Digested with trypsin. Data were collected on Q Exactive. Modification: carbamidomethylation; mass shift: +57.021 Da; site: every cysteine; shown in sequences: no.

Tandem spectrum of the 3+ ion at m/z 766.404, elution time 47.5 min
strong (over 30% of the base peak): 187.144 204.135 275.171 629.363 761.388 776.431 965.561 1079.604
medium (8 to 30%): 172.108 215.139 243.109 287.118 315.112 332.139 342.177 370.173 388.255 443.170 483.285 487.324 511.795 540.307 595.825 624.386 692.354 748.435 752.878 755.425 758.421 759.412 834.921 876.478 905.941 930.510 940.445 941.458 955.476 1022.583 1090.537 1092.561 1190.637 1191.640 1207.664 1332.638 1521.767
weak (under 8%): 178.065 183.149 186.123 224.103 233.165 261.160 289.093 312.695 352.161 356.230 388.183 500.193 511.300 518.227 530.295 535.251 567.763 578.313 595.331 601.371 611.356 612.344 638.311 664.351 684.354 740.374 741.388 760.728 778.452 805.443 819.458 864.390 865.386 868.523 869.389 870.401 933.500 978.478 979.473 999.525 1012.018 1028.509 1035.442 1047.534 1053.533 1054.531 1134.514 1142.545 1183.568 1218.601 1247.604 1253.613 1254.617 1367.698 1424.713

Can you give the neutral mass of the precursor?
M = (m/z − 1.00728) × 3 = 2296.190 Da.

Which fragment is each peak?
204.135: y2 +GK, 275.171: y3 +A, 388.255: y4 +I, 487.324: y5 +V, 624.386: y6 +H, 312.695: y6 2+, 755.425: y7 +M, 965.561: y9 +PL, 483.285: y9 2+, 1022.583: y10 +G, 511.795: y10 2+, 1079.604: y11 +G, 540.307: y11 2+, 1207.664: y12 +Q, 1367.698: y13 +C, 684.354: y13 2+, 1424.713: y14 +G, 1521.767: y15 +P, 761.388: y15 2+, 834.921: y16 2+ +F, 1028.509: y20 2+, 356.230: b3 +KLN, 530.295: b5 +SS, 629.363: b6 +V, 776.431: b7 +F, 930.510: b9 +PG, 1090.537: b10 +C, 1218.601: b11 +Q, 638.311: b12 2+ +G, 1332.638: b13 +G, 905.941: b17 2+, 955.476: b18 2+ +V, 1012.018: b19 2+ +I, 1047.534: b20 2+ +A, 186.123: y2-H2O, 1190.637: y12-NH3, 595.825: y12-NH3 2+, 752.878: y15-NH3 2+, 611.356: b6-H2O, 758.421: b7-H2O, 601.371: a6, 748.435: a7, 760.728: prec-NH3 3+, 243.109: int QGG, 289.093: int CQ, 315.112: int PGC, 388.183: int NSSV, 443.170: int PGCQ, 500.193: int PGCQG, 578.313: int PLMHV, 759.412: b7-H2O iso1, 1191.640: y12-NH3 iso1

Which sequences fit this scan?
KLNSSVFPGCQGGPLMHVIAGK
Probability correct: 0.99
Other candidates: -

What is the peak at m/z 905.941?
m/z 905.941 is identified as b17 2+, representing the first 17 residues (KLNSSVFPGCQGGPLMH), charge 2+.